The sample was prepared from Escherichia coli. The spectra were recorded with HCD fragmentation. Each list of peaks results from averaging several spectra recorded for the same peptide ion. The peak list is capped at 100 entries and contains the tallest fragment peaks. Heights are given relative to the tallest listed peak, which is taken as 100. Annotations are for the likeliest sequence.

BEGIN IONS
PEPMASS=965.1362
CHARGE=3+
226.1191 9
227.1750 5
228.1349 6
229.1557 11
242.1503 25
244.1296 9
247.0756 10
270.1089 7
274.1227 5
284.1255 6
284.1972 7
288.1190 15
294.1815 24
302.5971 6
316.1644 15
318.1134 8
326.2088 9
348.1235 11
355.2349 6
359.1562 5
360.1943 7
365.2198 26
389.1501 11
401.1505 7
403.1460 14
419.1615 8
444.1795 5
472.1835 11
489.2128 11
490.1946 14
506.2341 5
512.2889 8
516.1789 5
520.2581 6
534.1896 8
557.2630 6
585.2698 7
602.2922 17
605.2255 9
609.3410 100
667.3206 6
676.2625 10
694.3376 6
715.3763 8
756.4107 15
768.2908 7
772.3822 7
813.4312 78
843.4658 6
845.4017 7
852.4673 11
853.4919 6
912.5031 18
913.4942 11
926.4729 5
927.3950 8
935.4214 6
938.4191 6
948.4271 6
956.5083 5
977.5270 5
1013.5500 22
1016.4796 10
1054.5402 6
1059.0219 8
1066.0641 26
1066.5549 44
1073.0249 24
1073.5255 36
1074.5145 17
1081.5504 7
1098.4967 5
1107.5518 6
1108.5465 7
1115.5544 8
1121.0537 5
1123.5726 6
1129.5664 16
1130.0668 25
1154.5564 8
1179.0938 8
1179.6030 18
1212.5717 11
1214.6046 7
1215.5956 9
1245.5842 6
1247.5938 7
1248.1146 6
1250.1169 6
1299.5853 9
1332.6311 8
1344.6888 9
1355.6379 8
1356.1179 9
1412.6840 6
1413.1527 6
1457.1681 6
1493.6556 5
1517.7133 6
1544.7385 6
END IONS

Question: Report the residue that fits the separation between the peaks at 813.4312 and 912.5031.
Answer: Delta = 99.0719; match: valine (V) (residue mass 99.0684).

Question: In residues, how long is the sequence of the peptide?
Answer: 27 amino acid residues.

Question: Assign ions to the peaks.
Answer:
y(5)	609.34
y(7)	813.43
y(3)	365.22
int. VAA	242.15
y(2)	294.18
y(9)	1013.55
y(8)	912.50
b(6)	602.29
int. PFA	316.16
y(6)	756.41
b(5)	489.21
b(5)-NH3	472.18
y(8) isotope	913.49
b(7)	715.38
y(4)	512.29
b(6)-NH3	585.27
int. IVA	284.20
y(14)-H2O	1544.74
int. IVAA	355.23

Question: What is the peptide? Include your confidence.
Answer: {"PGGYNLIVAAM(+15.99)DIADYPCTVGFPFAFK": "98%"}

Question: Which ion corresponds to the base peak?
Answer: What appears at m/z 609.3410 is y(5), namely the last 5 residues (PFAFK), charge 1+.

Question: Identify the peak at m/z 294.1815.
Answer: It is y(2) at m/z 294.1815: the last 2 residues (FK), charge 1+.

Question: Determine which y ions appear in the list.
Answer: y2, y3, y4, y5, y6, y7, y8 and y9.